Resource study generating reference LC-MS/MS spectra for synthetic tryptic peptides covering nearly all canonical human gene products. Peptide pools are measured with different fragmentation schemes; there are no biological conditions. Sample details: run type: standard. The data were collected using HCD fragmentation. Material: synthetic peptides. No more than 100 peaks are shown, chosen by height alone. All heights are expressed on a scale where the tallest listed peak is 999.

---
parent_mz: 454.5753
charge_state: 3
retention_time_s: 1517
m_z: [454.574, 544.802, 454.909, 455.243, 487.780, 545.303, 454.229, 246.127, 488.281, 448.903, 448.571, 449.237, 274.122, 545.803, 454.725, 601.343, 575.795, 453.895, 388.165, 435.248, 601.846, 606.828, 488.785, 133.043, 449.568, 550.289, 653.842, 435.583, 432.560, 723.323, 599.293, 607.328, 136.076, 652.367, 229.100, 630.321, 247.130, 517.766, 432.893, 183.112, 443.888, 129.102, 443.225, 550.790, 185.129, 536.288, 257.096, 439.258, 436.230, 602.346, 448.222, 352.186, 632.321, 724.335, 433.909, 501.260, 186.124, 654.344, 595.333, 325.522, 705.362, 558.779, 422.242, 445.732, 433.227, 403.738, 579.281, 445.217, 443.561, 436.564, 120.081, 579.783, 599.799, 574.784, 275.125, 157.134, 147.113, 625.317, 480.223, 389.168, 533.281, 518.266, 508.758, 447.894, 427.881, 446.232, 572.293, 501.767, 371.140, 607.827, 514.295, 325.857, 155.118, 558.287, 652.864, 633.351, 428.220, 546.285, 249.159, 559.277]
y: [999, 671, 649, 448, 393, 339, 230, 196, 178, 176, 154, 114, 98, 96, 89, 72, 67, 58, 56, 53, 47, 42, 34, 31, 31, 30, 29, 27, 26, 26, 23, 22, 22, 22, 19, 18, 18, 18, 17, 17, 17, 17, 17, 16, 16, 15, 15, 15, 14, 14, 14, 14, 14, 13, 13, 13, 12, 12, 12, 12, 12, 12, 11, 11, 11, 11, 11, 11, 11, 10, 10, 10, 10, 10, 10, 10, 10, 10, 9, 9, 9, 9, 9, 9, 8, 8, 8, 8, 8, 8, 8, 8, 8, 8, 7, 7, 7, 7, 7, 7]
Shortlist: {"C[+57.0215]LNPAQRALYR": "firm, 99%"}
Modifications: carbamidomethylation on C1 | Formula: C58H96N20O16S | Observed mass: 1360.704 Da | Order taken from the database: Q6-R11
Peak annotations:
454.574,p 3+
544.802,y9 2+
454.909,p 3+ 13C
455.243,p 3+ 13C2
487.780,y8 2+
545.303,y9 2+ 13C
246.127,a2
488.281,y8 2+ 13C
448.903,p-NH3 3+
448.571,p-H2O 3+
449.237,p-NH3 3+ 13C
274.122,b2
545.803,y9 2+ 13C2
601.343,y10 2+
388.165,b3
601.846,y10 2+ 13C
488.785,y8 2+ 13C2
133.043,a1
449.568,p-NH3 3+ 13C2
136.076,imm. Y
247.130,a2 13C
185.129,internal AL
536.288,y9-NH3 2+
439.258,y7 2+
602.346,y10 2+ 13C2
325.522,y8 3+
403.738,y6 2+
275.125,b2 13C
157.134,internal AL-CO
389.168,b3 13C
371.140,b3-NH3
325.857,y8 3+ 13C